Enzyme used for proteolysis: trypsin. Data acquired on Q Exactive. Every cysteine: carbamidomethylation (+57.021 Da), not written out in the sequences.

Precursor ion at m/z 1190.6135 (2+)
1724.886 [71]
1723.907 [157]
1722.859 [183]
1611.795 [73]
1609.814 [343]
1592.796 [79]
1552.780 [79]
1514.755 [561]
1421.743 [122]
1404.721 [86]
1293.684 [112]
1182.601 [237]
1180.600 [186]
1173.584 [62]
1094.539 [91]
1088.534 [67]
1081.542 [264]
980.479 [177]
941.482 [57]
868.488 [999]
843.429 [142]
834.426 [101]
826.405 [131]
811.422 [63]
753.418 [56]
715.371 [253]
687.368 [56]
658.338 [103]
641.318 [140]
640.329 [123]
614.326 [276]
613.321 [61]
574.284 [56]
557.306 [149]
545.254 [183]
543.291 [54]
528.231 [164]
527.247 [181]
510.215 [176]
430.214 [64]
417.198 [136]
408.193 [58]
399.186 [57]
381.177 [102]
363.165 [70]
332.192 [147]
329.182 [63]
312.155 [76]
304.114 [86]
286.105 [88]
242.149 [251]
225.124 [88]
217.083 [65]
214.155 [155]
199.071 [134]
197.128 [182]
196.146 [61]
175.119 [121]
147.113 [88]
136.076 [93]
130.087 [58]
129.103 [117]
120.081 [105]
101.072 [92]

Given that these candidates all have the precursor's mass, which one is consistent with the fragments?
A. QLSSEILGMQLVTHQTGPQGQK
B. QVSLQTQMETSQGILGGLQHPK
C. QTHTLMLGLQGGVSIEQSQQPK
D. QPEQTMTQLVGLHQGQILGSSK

(A)

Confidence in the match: 99%
Identified fragments: 147.11: y1, 332.19: y3, 557.31: y5, 614.33: y6, 715.37: y7, 843.43: y8, 980.48: y9, 1081.54: y10, 1180.60: y11, 1293.68: y12, 1421.74: y13, 1552.78: y14, 1609.81: y15, 242.15: b2, 329.18: b3, 545.25: b5, 658.34: b6, 129.10: y1-H2O, 130.09: y1-NH3, 826.41: y8-NH3, 1404.72: y13-NH3, 1592.80: y15-NH3, 225.12: b2-NH3, 312.16: b3-NH3, 399.19: b4-NH3, 527.25: b5-H2O, 528.23: b5-NH3, 640.33: b6-H2O, 641.32: b6-NH3, 753.42: b7-H2O, 811.42: b8-NH3, 941.48: b9-H2O, 1182.60: b11-H2O, 101.07: a1, 214.16: a2, 199.07: int SE-H2O, 217.08: int SE, 286.11: int SSE-H2O, 304.11: int SSE, 417.20: int LSSE